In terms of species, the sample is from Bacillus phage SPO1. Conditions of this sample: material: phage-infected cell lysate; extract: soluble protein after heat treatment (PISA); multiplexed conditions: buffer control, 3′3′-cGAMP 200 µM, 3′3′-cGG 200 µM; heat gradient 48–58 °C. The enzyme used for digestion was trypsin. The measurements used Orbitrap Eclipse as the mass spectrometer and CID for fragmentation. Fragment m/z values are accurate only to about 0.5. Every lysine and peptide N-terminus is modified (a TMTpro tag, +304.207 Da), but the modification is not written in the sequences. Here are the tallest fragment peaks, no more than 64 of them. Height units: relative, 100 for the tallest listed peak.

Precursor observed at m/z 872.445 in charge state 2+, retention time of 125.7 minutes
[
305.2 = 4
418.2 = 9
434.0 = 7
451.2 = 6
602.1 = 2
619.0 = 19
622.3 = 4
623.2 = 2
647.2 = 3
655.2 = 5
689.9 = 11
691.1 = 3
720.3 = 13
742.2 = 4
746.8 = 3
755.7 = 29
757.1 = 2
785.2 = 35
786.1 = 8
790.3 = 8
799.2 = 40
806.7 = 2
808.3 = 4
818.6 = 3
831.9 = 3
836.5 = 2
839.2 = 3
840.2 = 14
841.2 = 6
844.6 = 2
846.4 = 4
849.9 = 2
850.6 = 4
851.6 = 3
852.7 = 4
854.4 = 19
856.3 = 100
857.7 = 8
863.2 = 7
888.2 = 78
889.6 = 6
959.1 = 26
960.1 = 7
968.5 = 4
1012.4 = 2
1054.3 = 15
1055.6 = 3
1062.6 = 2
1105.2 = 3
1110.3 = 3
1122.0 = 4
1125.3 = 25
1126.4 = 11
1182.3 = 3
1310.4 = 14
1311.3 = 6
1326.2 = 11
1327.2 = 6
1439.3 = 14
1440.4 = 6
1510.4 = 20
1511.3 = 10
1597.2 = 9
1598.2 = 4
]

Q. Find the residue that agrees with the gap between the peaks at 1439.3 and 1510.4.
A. That is a gap of 71.1, so it matches alanine (A) (residue mass 71.0).

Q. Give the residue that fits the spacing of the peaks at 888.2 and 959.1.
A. Gap: 70.9 | Match: alanine (A) | Residue mass: 71.0

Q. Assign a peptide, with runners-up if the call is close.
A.
* LGFYAPTAGQEASQ (99%)

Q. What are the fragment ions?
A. 418.2 is b1 | 434.0 is y4 | 602.1 is y6-NH3 | 619.0 is y6 | 622.3 is b3 | 689.9 is y7 | 691.1 is y7 M+1 | 757.1 is a4 | 785.2 is b4 | 786.1 is b4 M+1 | 856.3 is b5 | 863.2 is precursor-H2O²⁺ | 888.2 is y9 | 959.1 is y10 | 960.1 is y10 M+1 | 1054.3 is b7 | 1105.2 is y11-NH3 | 1125.3 is b8 | 1126.4 is b8 M+1 | 1182.3 is b9 | 1310.4 is b10 | 1311.3 is b10 M+1 | 1326.2 is y13 | 1327.2 is y13 M+1 | 1439.3 is b11 | 1440.4 is b11 M+1 | 1510.4 is b12 | 1511.3 is b12 M+1

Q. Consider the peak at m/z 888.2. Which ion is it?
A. m/z 888.2, ion y9, the last 9 residues (PTAGQEASQ), charge 1+.